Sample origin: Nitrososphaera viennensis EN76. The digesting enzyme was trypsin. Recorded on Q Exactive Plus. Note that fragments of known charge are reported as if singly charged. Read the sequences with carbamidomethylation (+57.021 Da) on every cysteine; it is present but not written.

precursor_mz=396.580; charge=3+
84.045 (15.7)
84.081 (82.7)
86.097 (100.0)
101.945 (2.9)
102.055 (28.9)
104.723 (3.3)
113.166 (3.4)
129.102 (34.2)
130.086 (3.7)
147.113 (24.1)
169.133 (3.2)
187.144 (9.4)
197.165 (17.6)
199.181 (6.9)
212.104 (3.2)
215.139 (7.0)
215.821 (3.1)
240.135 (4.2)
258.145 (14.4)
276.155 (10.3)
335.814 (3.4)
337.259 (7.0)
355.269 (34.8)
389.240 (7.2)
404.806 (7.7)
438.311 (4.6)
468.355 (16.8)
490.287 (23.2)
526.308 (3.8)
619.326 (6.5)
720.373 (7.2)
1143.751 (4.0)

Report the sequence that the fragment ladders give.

With a charge of 3+, the precursor at m/z 396.580 amounts to 1186.718 Da as a neutral molecule.

y ions in order from the C-terminus, measured from water plus a proton (19.018):
y1 147.113: +128.095 = K
y2 276.155: +129.042 = E
y3 389.240: +113.085 = L/I
y4 490.287: +101.047 = T
y5 619.326: +129.039 = E
y6 720.373: +101.047 = T
Final y -> MH+: 467.35 = an unassigned stretch

Series: b; read from: N-terminus; start: a proton (1.007):
b? 355.269: +354.262 = an unassigned stretch
b? 468.355: +113.086 = L/I

Putting the steps together: <354.262>LTETLEK. This is not a full sequence. L stands for leucine or isoleucine, which have the same mass.

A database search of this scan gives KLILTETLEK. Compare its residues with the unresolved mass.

354.262: KLI, 354.263 by calculation
Calculated mass 1186.717 Da; observed 1186.718 Da.

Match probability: 0.99
Peak labels:
84.045,immonium E-H2O
84.081,immonium K-NH3
86.097,immonium L/I
102.055,immonium E
129.102,y1-H2O
130.086,y1-NH3
147.113,y1
169.133,b3-H2O++
187.144,internal-LT-CO
215.139,internal-LT
258.145,y2-H2O
276.155,y2
337.259,b3-H2O
355.269,b3
389.240,y3
468.355,b4
490.287,y4
619.326,y5
720.373,y6